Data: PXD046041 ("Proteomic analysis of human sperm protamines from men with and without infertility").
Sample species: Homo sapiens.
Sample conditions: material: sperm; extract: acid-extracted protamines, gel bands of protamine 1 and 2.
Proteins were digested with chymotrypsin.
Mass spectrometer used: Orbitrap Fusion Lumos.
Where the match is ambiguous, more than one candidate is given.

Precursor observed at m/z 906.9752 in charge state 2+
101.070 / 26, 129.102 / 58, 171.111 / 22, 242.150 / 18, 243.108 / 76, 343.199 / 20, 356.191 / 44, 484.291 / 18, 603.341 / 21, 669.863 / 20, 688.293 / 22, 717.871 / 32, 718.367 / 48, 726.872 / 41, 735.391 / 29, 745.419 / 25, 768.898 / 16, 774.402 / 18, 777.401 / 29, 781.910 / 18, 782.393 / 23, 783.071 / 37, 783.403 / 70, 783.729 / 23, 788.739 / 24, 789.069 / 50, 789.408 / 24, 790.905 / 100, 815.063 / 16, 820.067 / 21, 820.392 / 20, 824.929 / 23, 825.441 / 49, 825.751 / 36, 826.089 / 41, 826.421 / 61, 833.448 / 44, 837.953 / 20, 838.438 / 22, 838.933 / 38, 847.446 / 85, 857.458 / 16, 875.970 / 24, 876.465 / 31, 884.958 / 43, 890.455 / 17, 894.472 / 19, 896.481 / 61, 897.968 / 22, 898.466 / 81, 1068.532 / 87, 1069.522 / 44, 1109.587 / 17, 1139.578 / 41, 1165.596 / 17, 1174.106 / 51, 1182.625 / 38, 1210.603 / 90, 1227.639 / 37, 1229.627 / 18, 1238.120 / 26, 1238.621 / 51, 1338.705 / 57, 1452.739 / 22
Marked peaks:
Q immonium	101.070
a2	171.111
int. QL	242.150
int. NQ	243.108
y3-H2O	343.199
int. NQL	356.191
int. KNQL	484.291
y5	603.341
b13++	669.863
b14-H2O++	717.871
b14-NH3++	718.367
b14++	726.872
y7	745.419
b15-H2O++	781.910
b15-NH3++	782.393
b7	783.403
b15++	790.905
b16-H2O++	838.438
b16-NH3++	838.933
b16++	847.446
b8	896.481
precursor-H2O++	897.968
precursor-NH3++	898.466
b10	1068.532
b11	1139.578
b12	1210.603
b13	1338.705
b14	1452.739
Sequence: TPEGERLIGDAAKNQLT (very high, 99%)
PTMs: none
Precursor error: -1.0 ppm
Cleavages seen: 9 of 16
Cleavage: one end was not made by the enzyme
Order taken from the database: T1-L7, G9-D10